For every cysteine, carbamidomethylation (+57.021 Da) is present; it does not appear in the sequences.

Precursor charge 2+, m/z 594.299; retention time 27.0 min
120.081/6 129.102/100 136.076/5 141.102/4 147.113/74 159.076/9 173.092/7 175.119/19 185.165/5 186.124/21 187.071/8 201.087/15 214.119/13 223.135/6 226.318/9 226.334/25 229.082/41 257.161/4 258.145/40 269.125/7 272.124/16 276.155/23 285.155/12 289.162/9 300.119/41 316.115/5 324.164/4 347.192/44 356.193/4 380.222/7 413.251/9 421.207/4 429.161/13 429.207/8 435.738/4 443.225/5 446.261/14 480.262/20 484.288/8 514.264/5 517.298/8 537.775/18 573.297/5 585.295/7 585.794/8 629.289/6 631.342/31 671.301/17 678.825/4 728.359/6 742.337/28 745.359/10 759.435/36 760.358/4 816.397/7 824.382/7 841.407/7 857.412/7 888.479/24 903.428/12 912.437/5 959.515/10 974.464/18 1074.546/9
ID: (+42.01)-ADAEKNAVAEK
Probability: 0.99
Modified residues: acetylation on the N-terminus
Molecular formula: C49H82N14O20
Monoisotopic mass: 1186.5830 Da
Bond coverage: 10 of 10
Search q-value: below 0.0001
Protein: Outer kinetochore KNL1 complex subunit ZWINT (Zwint, Q8VIL3)
Measured neutral mass: 1186.583 Da
Interpreted peaks: 129.102 y1-H2O; 147.113 y1; 159.076 int DA-CO; 187.071 int DA; 201.087 a2; 229.082 b2; 258.145 y2-H2O; 272.124 a3; 276.155 y2; 285.155 int NAV; 300.119 b3; 316.115 int DAE; 347.192 y3; 356.193 int NAVA; 380.222 y7++; 413.251 int KNAV; 421.207 b8++; 429.161 b4; 435.738 y8-H2O++; 443.225 int AEKN; 446.261 y4; 480.262 y9++; 517.298 y5; 537.775 y10++; 585.295 p-H2O++; 585.794 p-H2O++ M+1; 631.342 y6; 671.301 b6; 742.337 b7; 759.435 y7; 824.382 b8-NH3; 841.407 b8; 888.479 y8; 912.437 b9; 959.515 y9; 1074.546 y10

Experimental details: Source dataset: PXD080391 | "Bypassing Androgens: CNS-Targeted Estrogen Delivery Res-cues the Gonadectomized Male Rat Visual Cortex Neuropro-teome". Sample species: Rattus norvegicus. Sample conditions: strain: Brown Norway; material: visual cortex. Protease for the digest: trypsin. Acquisition was done on Orbitrap Exploris 480.